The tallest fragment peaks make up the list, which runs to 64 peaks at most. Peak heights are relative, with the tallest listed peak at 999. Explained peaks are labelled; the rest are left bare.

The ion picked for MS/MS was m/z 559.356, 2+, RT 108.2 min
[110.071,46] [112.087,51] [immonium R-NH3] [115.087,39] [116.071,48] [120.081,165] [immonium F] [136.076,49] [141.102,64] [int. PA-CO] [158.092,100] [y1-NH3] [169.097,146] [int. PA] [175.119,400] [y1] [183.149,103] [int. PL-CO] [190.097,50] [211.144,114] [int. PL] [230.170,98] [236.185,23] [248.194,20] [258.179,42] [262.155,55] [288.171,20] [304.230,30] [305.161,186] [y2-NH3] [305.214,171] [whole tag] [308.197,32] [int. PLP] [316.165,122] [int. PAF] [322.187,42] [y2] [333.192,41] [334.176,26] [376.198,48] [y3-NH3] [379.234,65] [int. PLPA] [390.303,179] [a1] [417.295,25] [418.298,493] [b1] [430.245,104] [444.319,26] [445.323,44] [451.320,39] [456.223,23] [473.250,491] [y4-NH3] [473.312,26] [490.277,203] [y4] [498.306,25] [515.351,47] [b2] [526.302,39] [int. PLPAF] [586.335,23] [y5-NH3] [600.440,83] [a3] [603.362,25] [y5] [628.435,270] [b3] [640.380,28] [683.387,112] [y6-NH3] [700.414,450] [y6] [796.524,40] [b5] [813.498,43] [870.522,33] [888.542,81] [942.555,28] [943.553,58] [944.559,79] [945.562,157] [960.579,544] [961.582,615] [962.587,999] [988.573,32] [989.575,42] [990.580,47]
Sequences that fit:
* (tmtpro)-LPLPAFR - 0.98
Elemental formula: C48[13C]7H89N11[15N]2O11 | Theoretical neutral mass: 1116.6980 Da | Matched intensity: 54% | Bonds covered: 5 of 6 | Protein: Rab-like protein 6 (RABL6, Q3YEC7) | Position in protein: 614-620 | Species: Homo sapiens

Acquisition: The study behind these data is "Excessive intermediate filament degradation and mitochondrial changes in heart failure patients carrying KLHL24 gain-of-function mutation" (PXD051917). Sample origin: Homo sapiens. Digest: trypsin. The peptide ions were fragmented by HCD; the mass spectrometer was Orbitrap Exploris 480.